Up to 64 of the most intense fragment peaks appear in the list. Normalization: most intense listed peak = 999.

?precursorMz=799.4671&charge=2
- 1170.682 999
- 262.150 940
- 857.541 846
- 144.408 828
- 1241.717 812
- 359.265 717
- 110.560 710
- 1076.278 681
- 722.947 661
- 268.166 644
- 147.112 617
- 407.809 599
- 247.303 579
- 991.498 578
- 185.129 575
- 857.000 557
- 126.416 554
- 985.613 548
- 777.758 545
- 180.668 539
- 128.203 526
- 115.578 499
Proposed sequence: LATAAGQQGLTQVVLK (fairly confident, 90%)
Chemical formula: C70H124N20O22 | Calculated mass: 1596.9199 Da | Bond coverage: 7 of 15 | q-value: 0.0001 | Protein: Host cell factor 1 (hcfc1a, A0A671W569) | Protein positions: 805-820
Peak labels:
147.112 → y1
185.129 → b2
268.166 → b3-H2O
359.265 → y3
857.541 → y8
985.613 → y9
1170.682 → y11
1241.717 → y12

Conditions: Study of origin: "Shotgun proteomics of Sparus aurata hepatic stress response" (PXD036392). The sample under study is from Sparus aurata. Recorded for this sample: material: liver; trial: overcrowding; time: 54 days. Proteins were proteolysed with trypsin. Measurements were performed with Q Exactive as the instrument.